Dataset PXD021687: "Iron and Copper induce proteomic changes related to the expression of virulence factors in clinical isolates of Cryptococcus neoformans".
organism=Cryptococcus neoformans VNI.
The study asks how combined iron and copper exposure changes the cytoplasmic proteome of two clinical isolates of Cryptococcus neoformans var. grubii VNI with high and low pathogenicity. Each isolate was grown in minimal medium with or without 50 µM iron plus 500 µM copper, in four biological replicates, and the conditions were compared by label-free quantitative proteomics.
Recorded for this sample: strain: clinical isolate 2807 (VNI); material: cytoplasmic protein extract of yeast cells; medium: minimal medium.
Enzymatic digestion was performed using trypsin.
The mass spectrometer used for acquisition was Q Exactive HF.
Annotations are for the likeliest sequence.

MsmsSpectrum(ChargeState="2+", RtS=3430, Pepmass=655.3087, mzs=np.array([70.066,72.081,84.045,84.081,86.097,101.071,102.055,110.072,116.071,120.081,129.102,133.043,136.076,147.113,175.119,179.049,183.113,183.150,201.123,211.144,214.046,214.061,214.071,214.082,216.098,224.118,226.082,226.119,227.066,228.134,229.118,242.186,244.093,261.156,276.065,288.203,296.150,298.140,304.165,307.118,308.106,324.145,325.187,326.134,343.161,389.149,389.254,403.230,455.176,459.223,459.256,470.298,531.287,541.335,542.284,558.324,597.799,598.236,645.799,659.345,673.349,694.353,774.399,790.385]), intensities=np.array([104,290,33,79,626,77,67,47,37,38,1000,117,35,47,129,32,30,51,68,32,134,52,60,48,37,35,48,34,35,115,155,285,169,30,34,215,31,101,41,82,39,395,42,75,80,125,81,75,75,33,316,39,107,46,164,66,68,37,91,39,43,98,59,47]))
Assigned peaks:
129.10 y1-H2O
86.10 immonium L/I
459.26 y4
72.08 immonium V
229.12 b2
389.15 b3
133.04 immonium C(cam)
70.07 immonium P
84.08 immonium K-NH3
201.12 a2
558.32 y5
774.40 y7
147.11 y1
673.35 y6
120.08 immonium F
261.16 y2
Candidate sequences:
1. IDC(cam)FTDVPTNK | 0.99
Formula: C56H88N14O20S; Precursor mass error: +0.6 ppm; Intensity explained: 46%; Bonds covered: 8 of 10; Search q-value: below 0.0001; Protein: Nucleolar protein 56 (CNAG_02209, J9VQB5); Protein's organism: Cryptococcus neoformans; Measured neutral mass: 1308.603 Da